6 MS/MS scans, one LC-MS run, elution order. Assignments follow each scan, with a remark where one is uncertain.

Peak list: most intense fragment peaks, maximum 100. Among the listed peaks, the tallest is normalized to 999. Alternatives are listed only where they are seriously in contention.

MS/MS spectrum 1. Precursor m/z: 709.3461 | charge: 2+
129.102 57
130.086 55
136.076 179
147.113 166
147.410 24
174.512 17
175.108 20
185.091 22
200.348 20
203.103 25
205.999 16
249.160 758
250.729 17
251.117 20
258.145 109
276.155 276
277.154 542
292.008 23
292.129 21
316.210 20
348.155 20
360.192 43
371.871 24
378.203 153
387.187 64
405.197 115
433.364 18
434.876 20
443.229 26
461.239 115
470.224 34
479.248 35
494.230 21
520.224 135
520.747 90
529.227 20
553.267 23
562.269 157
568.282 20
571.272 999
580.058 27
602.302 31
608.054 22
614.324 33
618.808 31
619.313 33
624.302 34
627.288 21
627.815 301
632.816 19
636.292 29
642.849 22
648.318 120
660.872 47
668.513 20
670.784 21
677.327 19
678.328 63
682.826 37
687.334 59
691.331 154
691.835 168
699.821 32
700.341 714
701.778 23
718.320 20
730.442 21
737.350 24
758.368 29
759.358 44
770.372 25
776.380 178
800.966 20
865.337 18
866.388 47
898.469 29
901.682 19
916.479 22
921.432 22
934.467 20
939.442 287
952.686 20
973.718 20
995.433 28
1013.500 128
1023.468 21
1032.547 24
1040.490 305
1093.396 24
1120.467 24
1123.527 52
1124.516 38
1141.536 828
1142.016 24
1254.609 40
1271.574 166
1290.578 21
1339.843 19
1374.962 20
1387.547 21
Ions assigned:
y1-H2O 129.102
y1-NH3 130.086
Imm-Y 136.076
y1 147.113
int TT-CO 175.108
int TT-H2O 185.091
int TT 203.103
a2 249.160
y2-H2O 258.145
y2 276.155
b2 277.154
int YQ 292.129
b3-H2O 360.192
b3 378.203
y3-H2O 387.187
y3 405.197
b4-H2O 461.239
y7 2+ 470.224
b4 479.248
y4 520.224
y8 2+ 520.747
y9-H2O 2+ 562.269
y9 2+ 571.272
y10-H2O 2+ 618.808
y10-H2O 2+ isotope 619.313
b5-H2O 624.302
b10-H2O 2+ 627.288
y10 2+ 627.815
b10 2+ 636.292
y5 648.318
parent-H2O 2+ 700.341
y6-H2O 758.368
y6-NH3 759.358
b6 770.372
y6 776.380
b7 898.469
y7-H2O 921.432
y7 939.442
b8 1013.500
y8-NH3 1023.468
y8 1040.490
y9-H2O 1123.527
b9-H2O 1124.516
y9 1141.536
b10 1271.574
Likeliest peptide: YLTTYQKDEEK, probability 99%
Modified residues: none | Matched intensity: 82%

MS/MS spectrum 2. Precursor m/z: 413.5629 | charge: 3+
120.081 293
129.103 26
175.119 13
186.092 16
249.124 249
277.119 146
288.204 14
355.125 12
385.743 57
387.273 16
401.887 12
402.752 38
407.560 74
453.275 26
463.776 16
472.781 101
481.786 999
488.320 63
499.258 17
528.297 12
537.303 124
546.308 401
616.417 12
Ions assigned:
Imm-F 120.081
y1 175.119
a2 249.124
b2 277.119
y2 288.204
y3 387.273
y7 2+ 402.752
parent-H2O 3+ 407.560
y8 2+ 453.275
y9-H2O 2+ 472.781
y9 2+ 481.786
y4 488.320
y10-H2O 2+ 537.303
y10 2+ 546.308
y5 616.417
Likeliest peptide: FEGTSTKTVIR, probability 99%
Modified residues: none | Matched intensity: 94%

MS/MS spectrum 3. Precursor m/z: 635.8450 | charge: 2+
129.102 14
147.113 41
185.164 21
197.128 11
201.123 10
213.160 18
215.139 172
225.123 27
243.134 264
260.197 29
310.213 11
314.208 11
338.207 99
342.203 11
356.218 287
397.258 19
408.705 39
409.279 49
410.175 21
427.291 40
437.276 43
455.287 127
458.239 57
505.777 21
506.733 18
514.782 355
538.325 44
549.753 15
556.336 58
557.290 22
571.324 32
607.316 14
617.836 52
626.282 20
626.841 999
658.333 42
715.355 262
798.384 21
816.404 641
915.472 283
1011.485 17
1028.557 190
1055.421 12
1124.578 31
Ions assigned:
y1-H2O 129.102
y1 147.113
int LV-CO 185.164
int VT 201.123
int LV 213.160
a2 215.139
b2-H2O 225.123
b2 243.134
y2 260.197
int LVT 314.208
b3-H2O 338.207
b3 356.218
y3 397.258
y7 2+ 408.705
a4 427.291
b4-H2O 437.276
b4 455.287
y8 2+ 458.239
y9-H2O 2+ 505.777
y9 2+ 514.782
b5-H2O 538.325
b5 556.336
y4 557.290
y10 2+ 571.324
parent-H2O 2+ 626.841
y5 658.333
y6 715.355
y7 816.404
y8 915.472
b9 1011.485
y9 1028.557
b10 1124.578
Likeliest peptide: EILVTGTC[Carbamidomethyl]HLK, probability 99%
Modified residues: carbamidomethylation on C8 | Matched intensity: 94%

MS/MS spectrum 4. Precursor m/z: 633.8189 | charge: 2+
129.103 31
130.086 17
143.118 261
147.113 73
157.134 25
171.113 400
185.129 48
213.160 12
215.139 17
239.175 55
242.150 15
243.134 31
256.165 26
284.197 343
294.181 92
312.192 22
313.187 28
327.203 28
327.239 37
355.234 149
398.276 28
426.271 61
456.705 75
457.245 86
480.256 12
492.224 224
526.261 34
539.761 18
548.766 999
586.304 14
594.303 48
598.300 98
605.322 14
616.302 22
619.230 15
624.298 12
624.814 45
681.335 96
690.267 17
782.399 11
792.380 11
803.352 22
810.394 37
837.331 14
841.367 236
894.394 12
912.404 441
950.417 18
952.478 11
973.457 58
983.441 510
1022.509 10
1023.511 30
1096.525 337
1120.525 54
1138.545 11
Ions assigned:
y1-H2O 129.103
y1-NH3 130.086
a2 143.118
y1 147.113
int LA-CO 157.134
b2 171.113
int LA 185.129
int VL 213.160
int LAA 256.165
b3 284.197
y2 294.181
a4 327.239
b4 355.234
a5 398.276
b5 426.271
y7 2+ 456.705
y3 457.245
y8 2+ 492.224
y9-H2O 2+ 539.761
y9 2+ 548.766
b6 586.304
y4 594.303
y10 2+ 598.300
parent-H2O 2+ 624.814
y5 681.335
a8 782.399
b8-H2O 792.380
b8 810.394
y6 841.367
y7-H2O 894.394
y7 912.404
b9 973.457
y8 983.441
y9 1096.525
b10 1120.525
Likeliest peptide: AVLAAC[Carbamidomethyl]SHYFK, probability 99%
Modified residues: carbamidomethylation on C6 | Matched intensity: 92%

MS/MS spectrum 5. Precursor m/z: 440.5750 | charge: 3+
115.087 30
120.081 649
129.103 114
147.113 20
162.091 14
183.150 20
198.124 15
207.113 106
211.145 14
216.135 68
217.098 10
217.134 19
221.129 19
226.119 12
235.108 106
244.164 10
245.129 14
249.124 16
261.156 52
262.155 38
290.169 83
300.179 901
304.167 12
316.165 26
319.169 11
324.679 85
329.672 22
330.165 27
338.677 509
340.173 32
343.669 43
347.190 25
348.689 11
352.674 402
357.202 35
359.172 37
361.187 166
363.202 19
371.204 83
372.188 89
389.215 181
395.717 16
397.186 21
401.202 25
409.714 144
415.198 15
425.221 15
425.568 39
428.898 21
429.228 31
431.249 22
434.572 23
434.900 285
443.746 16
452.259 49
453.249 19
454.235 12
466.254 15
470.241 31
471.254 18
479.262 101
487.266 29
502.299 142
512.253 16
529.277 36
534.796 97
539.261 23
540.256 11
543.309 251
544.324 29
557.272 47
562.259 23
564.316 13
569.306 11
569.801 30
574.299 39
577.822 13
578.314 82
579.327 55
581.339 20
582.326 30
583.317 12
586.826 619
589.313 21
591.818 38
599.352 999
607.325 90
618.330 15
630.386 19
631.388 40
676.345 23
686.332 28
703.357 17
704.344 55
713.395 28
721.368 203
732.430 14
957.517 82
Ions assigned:
Imm-F 120.081
y1-H2O 129.103
y1 147.113
int PL-CO 183.150
int SK-H2O 198.124
a2 207.113
int PL 211.145
int SK 216.135
b2-H2O 217.098
int PF-CO 217.134
b2 235.108
int PF 245.129
y2 261.156
y5 2+ 300.179
b5 2+ 304.167
y6-NH3 2+ 348.689
b6-NH3 2+ 352.674
y6 2+ 357.202
int PFN 359.172
b6 2+ 361.187
b3 363.202
y3-H2O 371.204
y3-NH3 372.188
y3 389.215
b7-NH3 2+ 401.202
b7 2+ 409.714
parent-H2O 3+ 434.572
parent-NH3 3+ 434.900
int NPLQ 453.249
b8 2+ 466.254
y8 2+ 479.262
int KPFN 487.266
y4 502.299
y9-NH3 2+ 534.796
y9 2+ 543.309
int PFNPL 569.306
y10-H2O 2+ 577.822
y10-NH3 2+ 578.314
a5 579.327
y5-NH3 582.326
y10 2+ 586.826
b5-H2O 589.313
y5 599.352
b5 607.325
b6-H2O 703.357
b6-NH3 704.344
y6 713.395
b6 721.368
y8 957.517
Likeliest peptide: FSKPFNPLQNK, probability 99%
Modified residues: none | Matched intensity: 79%

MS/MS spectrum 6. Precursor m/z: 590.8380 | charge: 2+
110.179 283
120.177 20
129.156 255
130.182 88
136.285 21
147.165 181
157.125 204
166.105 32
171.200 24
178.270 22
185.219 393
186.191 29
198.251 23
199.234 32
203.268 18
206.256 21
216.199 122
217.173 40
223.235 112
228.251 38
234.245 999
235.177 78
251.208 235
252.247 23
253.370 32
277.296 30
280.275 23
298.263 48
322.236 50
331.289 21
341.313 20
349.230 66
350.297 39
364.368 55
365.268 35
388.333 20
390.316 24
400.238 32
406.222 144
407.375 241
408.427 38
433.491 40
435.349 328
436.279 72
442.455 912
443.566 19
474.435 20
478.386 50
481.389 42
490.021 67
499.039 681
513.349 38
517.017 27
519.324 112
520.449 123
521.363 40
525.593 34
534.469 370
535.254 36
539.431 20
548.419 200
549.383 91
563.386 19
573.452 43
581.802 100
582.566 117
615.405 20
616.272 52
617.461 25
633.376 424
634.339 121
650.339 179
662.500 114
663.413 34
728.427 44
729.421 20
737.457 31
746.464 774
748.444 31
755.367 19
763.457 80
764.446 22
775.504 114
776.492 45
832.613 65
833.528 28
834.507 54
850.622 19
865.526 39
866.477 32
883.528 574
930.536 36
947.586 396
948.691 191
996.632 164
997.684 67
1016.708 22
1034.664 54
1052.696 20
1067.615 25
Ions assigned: none
Likeliest peptide: LALHLNLGDSK, probability 60% / something unlisted, probability 40%

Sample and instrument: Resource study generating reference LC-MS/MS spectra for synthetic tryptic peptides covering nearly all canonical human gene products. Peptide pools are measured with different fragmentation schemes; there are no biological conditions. Sample details: run type: standard. Method used for fragmentation: HCD. No biological sample was used; the peptides were synthesised.